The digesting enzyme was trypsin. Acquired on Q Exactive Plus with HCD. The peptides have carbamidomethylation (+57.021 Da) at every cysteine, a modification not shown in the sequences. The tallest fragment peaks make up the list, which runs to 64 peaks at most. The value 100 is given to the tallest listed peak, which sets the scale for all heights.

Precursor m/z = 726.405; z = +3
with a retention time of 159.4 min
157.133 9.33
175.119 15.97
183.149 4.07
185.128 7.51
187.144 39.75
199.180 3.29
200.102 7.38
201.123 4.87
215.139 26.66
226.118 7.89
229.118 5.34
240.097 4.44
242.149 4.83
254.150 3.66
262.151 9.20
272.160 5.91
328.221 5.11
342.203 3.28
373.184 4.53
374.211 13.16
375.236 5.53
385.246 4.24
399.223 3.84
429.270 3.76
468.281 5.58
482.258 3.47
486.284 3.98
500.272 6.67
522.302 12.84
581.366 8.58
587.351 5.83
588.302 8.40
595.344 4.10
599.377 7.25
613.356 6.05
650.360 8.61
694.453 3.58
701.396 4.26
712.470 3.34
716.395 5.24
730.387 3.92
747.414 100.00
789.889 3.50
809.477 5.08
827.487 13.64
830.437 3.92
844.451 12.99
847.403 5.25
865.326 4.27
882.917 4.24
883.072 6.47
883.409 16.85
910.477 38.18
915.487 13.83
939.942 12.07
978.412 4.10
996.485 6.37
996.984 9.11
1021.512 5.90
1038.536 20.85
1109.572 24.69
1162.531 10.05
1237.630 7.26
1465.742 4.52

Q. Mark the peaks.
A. [(175.119, "y(1)"), (187.144, "a(2)"), (200.102, "int QA"), (201.123, "int IS"), (215.139, "b(2)"), (226.118, "int PQ"), (229.118, "int LD"), (242.149, "int LQ"), (254.150, "int LTG-18"), (262.151, "y(2)"), (272.160, "int LTG"), (328.221, "b(3)"), (342.203, "int LLD"), (373.184, "int PQF"), (374.211, "y(6)^2+"), (375.236, "y(3)"), (385.246, "int LLTG"), (399.223, "int GLLD"), (429.270, "b(4)"), (468.281, "b(5)-18"), (522.302, "y(4)"), (581.366, "b(6)-18"), (599.377, "b(6)"), (650.360, "y(5)"), (694.453, "b(7)-18"), (730.387, "y(6)-17"), (747.414, "y(6)"), (809.477, "b(8)-18"), (827.487, "b(8)"), (910.477, "y(7)"), (1021.512, "y(8)-17"), (1038.536, "y(8)"), (1109.572, "y(9)"), (1237.630, "y(10)"), (1465.742, "y(12)")]

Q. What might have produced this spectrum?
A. TLLTGLLDLQAQYPQFISR
Est. probability: 99%

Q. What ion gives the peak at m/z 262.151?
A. The ion y(2) gives the peak at m/z 262.151; it corresponds to the last 2 residues (SR), charge 1+.

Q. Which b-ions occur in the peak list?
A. b2, b3, b4, b6 and b8.

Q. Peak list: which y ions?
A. y1, y2, y3, y4, y5, y6, y7, y8, y9, y10 and y12.